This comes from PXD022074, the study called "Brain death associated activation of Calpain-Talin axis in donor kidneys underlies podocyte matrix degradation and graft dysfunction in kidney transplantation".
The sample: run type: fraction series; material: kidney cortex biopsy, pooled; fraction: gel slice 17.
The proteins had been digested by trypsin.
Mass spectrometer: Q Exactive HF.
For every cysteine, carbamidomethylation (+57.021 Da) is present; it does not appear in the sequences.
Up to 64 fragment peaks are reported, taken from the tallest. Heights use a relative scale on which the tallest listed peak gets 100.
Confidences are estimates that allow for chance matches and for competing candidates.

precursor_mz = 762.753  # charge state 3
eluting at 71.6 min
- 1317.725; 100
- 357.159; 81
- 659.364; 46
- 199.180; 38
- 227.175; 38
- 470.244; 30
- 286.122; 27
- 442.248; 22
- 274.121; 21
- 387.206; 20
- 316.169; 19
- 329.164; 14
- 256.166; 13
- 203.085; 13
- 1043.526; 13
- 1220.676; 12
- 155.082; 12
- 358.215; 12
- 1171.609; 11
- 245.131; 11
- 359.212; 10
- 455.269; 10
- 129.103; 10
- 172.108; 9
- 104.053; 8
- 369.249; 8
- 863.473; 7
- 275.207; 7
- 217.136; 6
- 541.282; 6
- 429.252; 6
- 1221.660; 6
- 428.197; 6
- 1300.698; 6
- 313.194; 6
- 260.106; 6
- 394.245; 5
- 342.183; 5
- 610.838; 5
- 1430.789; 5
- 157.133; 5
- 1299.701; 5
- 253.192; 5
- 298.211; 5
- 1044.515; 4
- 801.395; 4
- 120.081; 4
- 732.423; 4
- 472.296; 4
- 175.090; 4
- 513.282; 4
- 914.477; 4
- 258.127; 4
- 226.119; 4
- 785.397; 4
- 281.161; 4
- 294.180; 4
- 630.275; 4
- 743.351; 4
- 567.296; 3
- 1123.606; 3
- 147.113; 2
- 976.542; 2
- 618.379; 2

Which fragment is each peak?
y1 +K 147.113, y2 +K 275.207, y5 +TLE 618.379, y6 +N 732.423, y7 +M 863.473, y8 +I 976.542, y9 +F 1123.606, y10 +P 1220.676, y10²⁺ 610.838, y11 +P 1317.725, y11²⁺ 659.364, y12 +I 1430.789, b2 +IL 227.175, b3 +M 358.215, b4 +A 429.252, b8 785.397, y1-H2O 129.103, y11-H2O 1299.701, y11-NH3 1300.698, a2 199.180, int(PG) 155.082, int(MA-CO) 175.090, int(MA) 203.085, int(LM-CO) 217.136, int(APG) 226.119, int(LM) 245.131, int(GMA) 260.106, int(MAA) 274.121, int(PGM) 286.122, int(LMA) 316.169, int(PPF) 342.183, int(APGM) 357.159, int(LMAA) 387.206, int(PGMAI) 470.244, int(PGMAIP) 567.296, Imm-M 104.053, Imm-F 120.081

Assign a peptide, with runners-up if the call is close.
ILMAAPGMAIPPFIMNTLEKK
P(correct): 0.99